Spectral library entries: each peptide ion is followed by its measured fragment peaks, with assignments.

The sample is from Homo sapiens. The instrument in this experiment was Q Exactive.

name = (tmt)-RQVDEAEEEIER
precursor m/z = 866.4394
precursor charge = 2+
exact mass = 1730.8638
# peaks
	[102.055,10] <imm E>
	[110.072,9]
	[112.087,10] <imm R-NH3>
	[115.087,10]
	[116.071,13]
	[138.055,53]
	[144.066,6]
	[157.109,6] <y_1-H2O>
	[158.093,12] <y_1-NH3>
	[168.066,14]
	[173.150,10]
	[175.119,100] <y_1>
	[175.156,6]
	[176.160,13]
	[186.076,10]
	[188.160,7]
	[204.087,19]
	[226.118,8]
	[230.170,72] <cleaved tag>
	[241.082,7] <int(EE-H2O)>
	[243.134,5] <int(EI)>
	[247.197,8]
	[248.181,28]
	[259.092,8] <int(EE)>
	[269.125,6]
	[273.212,5]
	[285.694,9]
	[287.135,8] <y_2-NH3>
	[304.162,5] <y_2>
	[331.218,5]
	[334.221,7]
	[344.249,39]
	[369.245,6]
	[376.276,36]
	[386.272,25] <b_1>
	[417.246,29] <y_3>
	[473.329,28]
	[514.331,5] <b_2>
	[546.289,21] <y_4>
	[570.382,8]
	[593.799,6] <b_8++>
	[596.373,5] <b_3-NH3>
	[613.398,7] <b_3>
	[630.426,5]
	[656.443,6]
	[658.319,11] <b_9++>
	[667.434,6]
	[675.332,15] <y_5>
	[711.401,14] <b_4-NH3>
	[728.425,61] <b_4>
	[836.424,4]
	[836.923,6]
	[857.474,7] <b_5>
	[857.927,20] <p-NH3++>
	[875.411,12] <y_7>
	[986.444,9] <y_8-H2O>
	[1004.453,27] <y_8>
	[1057.549,8] <b_7>
	[1119.478,5] <y_9>
	[1186.590,8] <b_8>
	[1315.630,9] <b_9>
	[1329.585,7] <y_11-NH3>
	[1346.609,6] <y_11>
	[1557.762,8] <b_11>
$$$$
Conf.: very high

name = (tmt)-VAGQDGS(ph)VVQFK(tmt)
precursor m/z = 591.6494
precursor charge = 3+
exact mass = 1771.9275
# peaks
	[101.071,14] <imm Q>
	[102.055,5]
	[110.072,15]
	[112.076,10]
	[113.108,4]
	[117.103,5]
	[120.081,30] <imm F>
	[124.076,25]
	[136.076,19]
	[141.102,23]
	[153.102,5]
	[167.082,4]
	[169.134,4]
	[173.150,4]
	[175.108,17]
	[175.119,5]
	[175.157,4]
	[176.160,4]
	[185.092,3]
	[186.153,3]
	[198.076,9]
	[198.124,20]
	[211.108,5]
	[224.067,3]
	[226.119,4]
	[228.135,10] <int(VQ)>
	[230.129,4]
	[230.170,60] <cleaved tag>
	[231.113,19]
	[242.077,6]
	[248.181,19]
	[284.088,3]
	[295.140,6]
	[301.244,8] <a_1>
	[313.151,6]
	[317.200,8]
	[322.176,9]
	[329.239,19] <b_1>
	[369.739,8]
	[375.273,3]
	[376.276,100] <y_1>
	[386.260,4]
	[400.276,19] <b_2>
	[440.248,8]
	[449.254,15]
	[457.297,11] <b_3>
	[473.292,4]
	[473.328,17]
	[477.324,9]
	[498.288,5]
	[523.345,64] <y_2>
	[542.352,4]
	[585.356,21] <b_4>
	[611.371,4]
	[633.393,6] <y_3-H2O>
	[634.376,19] <y_3-NH3>
	[651.404,26] <y_3>
	[669.413,9]
	[700.383,16] <b_5>
	[750.470,8] <y_4>
	[757.407,6] <b_6>
	[826.426,22] <b_7-H3PO4>
	[897.499,5]
	[925.499,6] <b_8-H3PO4>
$$$$
Conf.: very high